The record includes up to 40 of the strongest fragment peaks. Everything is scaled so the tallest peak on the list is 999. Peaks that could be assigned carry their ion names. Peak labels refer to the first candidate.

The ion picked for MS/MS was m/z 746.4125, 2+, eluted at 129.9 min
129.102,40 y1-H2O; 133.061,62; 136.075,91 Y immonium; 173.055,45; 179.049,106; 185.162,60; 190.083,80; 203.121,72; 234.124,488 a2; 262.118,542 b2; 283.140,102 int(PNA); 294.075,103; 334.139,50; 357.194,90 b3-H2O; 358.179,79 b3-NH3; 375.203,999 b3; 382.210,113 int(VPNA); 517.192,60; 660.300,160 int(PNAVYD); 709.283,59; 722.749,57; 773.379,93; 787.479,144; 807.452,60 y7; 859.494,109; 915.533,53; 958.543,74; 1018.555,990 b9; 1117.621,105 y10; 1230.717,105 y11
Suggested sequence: NFLVPNAVYDIVK, probability 80%
Precursor neutral mass: 1490.810 Da

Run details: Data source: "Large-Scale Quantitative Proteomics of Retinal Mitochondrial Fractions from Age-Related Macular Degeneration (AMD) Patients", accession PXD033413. Sample: Homo sapiens. The sample: material: retinal pigment epithelium, organelle-enriched fraction; clinical group: early AMD (Minnesota Grading System stage 2). Proteins were subjected to digestion with trypsin. Data acquired on Orbitrap Fusion Lumos.